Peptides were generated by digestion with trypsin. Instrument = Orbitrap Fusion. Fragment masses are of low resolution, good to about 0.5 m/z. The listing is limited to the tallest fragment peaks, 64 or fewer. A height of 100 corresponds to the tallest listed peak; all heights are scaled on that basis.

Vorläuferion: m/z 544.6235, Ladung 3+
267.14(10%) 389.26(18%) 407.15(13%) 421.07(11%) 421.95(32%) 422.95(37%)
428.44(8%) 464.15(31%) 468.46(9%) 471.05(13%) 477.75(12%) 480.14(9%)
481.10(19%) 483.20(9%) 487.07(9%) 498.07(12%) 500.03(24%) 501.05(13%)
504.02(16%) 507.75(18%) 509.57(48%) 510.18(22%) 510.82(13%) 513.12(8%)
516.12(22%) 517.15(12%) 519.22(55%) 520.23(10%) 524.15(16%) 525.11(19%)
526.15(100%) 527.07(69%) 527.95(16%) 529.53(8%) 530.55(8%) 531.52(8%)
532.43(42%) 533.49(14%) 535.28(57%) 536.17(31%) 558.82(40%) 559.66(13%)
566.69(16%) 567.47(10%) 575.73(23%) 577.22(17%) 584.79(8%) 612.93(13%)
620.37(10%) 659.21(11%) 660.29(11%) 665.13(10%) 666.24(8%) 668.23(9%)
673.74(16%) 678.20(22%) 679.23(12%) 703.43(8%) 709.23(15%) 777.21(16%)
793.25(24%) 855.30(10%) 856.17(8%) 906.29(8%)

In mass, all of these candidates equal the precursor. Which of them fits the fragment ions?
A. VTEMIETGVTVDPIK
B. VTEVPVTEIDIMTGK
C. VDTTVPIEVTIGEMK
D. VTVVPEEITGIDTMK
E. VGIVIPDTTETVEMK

C; VDTTVPIEVTIGEMK. Match counts for b and y ions: 2 for A, 6 for B, 14 for C, 1 for D and 3 for E.

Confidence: highly likely
Could also be: IDTSVPIEVTIGEMK (less likely)
Fragment assignments (top candidate): y3 +EMK 407.15; y4 +G 464.15; y5 +I 577.22; y6 +T 678.20; y7 +V 777.21; y7 2+ 389.26; y8 +E 906.29; y9 2+ +I 510.18; y10 2+ +P 558.82; y12 2+ +TV 659.21; y13 2+ +T 709.23; b5 516.12; b8 +PIE 855.30; b9 2+ +V 477.75; b11 2+ +TI 584.79; b10-H2O 2+ 519.22; y6 M+1 679.23